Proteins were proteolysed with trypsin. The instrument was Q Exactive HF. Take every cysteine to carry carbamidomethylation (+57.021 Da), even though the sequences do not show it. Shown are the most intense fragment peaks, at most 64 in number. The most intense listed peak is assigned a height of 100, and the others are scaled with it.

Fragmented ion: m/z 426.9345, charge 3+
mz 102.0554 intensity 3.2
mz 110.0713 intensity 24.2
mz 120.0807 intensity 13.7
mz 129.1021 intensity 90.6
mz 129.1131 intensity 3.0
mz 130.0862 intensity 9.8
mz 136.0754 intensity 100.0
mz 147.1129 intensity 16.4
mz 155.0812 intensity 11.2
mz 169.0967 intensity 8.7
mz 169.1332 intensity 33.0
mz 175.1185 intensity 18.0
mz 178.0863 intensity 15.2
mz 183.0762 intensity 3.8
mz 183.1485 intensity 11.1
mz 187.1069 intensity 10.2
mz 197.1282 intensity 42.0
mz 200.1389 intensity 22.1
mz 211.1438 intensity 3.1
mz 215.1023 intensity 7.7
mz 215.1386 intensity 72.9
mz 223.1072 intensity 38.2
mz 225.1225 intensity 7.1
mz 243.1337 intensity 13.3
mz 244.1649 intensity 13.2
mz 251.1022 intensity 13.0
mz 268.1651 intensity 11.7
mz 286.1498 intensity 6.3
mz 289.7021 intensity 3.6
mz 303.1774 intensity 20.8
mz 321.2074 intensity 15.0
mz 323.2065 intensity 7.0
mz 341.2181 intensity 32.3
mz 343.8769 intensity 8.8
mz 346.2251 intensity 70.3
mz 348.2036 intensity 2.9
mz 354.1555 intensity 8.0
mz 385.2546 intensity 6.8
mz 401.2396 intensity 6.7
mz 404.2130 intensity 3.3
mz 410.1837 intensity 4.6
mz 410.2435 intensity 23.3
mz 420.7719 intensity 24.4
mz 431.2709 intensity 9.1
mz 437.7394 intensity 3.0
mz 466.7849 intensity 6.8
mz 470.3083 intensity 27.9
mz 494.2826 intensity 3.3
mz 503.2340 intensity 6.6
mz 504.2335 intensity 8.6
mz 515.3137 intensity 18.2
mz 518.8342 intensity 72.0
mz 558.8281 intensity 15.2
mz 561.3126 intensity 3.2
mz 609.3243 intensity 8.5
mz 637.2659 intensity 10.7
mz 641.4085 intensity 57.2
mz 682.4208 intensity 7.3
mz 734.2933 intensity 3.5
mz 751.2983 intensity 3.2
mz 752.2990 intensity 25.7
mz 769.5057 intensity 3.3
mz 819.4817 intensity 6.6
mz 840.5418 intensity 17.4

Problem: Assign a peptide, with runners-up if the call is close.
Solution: ELPVAKPIKGAR (99%)

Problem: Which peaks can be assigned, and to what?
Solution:
- y1 +R, 175.1185
- y3 +GA, 303.1774
- y4 +K, 431.2709
- y6 +PI, 641.4085
- y6^2, 321.2074
- y7 +K, 769.5057
- y7^2, 385.2546
- y8 +A, 840.5418
- y8^2, 420.7719
- y9^2 +V, 470.3083
- y10^2 +P, 518.8342
- y10^3, 346.2251
- b2 +EL, 243.1337
- y3-NH3, 286.1498
- b2-H2O, 225.1225
- a1, 102.0554
- a2, 215.1386
- PVA internal, 268.1651
- imm(R), 129.1131